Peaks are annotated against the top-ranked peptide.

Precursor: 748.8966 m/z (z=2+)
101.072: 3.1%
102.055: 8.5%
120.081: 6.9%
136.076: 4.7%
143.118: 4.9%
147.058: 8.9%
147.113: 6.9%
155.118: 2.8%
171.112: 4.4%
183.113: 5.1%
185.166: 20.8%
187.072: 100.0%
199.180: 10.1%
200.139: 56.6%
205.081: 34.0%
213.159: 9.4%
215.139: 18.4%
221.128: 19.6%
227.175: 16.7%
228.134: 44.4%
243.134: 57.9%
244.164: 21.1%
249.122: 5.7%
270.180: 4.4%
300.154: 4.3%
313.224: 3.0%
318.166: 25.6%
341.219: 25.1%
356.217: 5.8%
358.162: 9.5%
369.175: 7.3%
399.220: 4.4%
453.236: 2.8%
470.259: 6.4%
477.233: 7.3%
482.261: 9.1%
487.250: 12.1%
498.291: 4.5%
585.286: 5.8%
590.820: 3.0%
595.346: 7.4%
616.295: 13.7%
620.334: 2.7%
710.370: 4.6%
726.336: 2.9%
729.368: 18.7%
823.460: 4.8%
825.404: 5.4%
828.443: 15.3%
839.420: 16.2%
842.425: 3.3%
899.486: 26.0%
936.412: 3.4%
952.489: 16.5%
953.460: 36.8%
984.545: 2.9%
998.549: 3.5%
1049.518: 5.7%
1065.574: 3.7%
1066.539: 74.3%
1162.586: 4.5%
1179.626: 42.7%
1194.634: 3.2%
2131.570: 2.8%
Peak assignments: 187.072 (y(2)-H2O), 1066.539 (b(9)), 243.134 (LE internal), 200.139 (a(2)), 228.134 (b(2)), 1179.626 (b(10)), 953.460 (b(8)), 205.081 (y(2)), 318.166 (y(3)), 341.219 (b(3)), 215.139 (LE-CO internal), 227.175 (LL internal), 199.180 (LL-CO internal), 358.162 (LED internal), 482.261 (PE(+14.02)QL internal), 102.055 (immonium E), 595.346 (PE(+14.02)QLL internal), 369.175 (PE(+14.02)Q internal), 470.259 (b(4)), 585.286 (b(5)), 356.217 (LLE internal), 1049.518 (b(9)-NH3), 825.404 (b(7)), 1162.586 (b(10)-NH3), 498.291 (E(+14.02)QLL internal), 300.154 (y(3)-H2O), 101.072 (immonium Q), 313.224 (a(3)), 453.236 (b(4)-NH3)
Top hit: NLLEDPE(+14.02)QLLLEG
Probability: 0.85
Alternative assignments: anything else, 0.15
Calculated mass: 1495.7770 Da; Explained intensity: 68%; Bonds covered: 9 of 12; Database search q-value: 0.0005; From protein: Dihydrolipoyllysine-residue succinyltransferase component of 2-oxoglutarate dehydrogenase complex (odhB, P16263); Neutral mass: 1495.779 Da; Residues whose order the peaks leave open: N1-L2, P6-E7, E12-G13

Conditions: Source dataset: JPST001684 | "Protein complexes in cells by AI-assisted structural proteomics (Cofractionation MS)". Organism(s): Bacillus subtilis subsp. subtilis str. 168. The sample: strain: 168. Cleavage enzyme: trypsin. The instrument was Q Exactive.